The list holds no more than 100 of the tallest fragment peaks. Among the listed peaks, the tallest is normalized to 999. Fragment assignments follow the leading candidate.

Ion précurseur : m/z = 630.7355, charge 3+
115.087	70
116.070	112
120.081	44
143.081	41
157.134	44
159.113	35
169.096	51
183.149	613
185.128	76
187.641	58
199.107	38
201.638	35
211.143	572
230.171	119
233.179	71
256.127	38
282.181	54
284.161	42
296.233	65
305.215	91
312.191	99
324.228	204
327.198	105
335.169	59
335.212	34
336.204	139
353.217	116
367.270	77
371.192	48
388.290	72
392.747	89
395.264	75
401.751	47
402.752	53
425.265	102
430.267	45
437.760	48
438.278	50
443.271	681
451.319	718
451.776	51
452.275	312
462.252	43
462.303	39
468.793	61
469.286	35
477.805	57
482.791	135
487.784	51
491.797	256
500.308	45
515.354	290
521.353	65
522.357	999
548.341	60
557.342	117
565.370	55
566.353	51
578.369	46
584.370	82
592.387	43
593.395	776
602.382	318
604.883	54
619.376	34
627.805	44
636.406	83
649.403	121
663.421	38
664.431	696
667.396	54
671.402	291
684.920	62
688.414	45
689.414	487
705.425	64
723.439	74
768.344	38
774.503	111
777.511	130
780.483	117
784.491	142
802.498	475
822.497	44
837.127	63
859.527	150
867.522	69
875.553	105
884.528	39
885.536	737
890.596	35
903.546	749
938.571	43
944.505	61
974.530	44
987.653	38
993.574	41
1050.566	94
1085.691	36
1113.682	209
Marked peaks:
y1: 451.319
y2: 522.357
y3: 593.395
y4: 664.431
y5: 777.511
y6: 890.596
y7: 987.653
b2: 515.354
b3: 602.382
b4: 689.414
b5: 802.498
b6: 903.546
b8: 1113.682
y9-H2O++: 592.387
b3-H2O: 584.370
b4-H2O: 671.402
b5-H2O: 784.491
b6-H2O: 885.536
a5: 774.503
a6: 875.553
a8: 1085.691
internal AA-CO: 115.087
internal AA: 143.081
internal IA-CO: 157.134
internal PL-CO: 183.149
internal IA: 185.128
internal TP: 199.107
internal PL: 211.143
internal LTP: 312.191
internal PLI: 324.228
internal PLIA: 395.264
tag ion: 305.215
Best hit: (+304.21)-PLSSLTPLIAAAK(+304.21)
ID confidence: 99%
Calculated monoisotopic mass: 1889.1847 Da; Error: -0.0 ppm; Intensity explained: 63%; Backbone bonds with an ion: 11 of 12; Protein: Serine/threonine-protein kinase PAK 1 (PAK1, Q13153); Protein positions: 526-538

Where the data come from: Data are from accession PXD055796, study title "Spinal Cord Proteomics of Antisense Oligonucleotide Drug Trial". Sample organism: Homo sapiens. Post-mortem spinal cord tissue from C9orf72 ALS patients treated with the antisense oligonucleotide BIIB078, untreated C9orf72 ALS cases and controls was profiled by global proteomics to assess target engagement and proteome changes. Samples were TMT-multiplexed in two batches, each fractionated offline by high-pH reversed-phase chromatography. The peptides result from digestion with trypsin. The fragmentation method was HCD, and the measurements were made on Orbitrap Astral.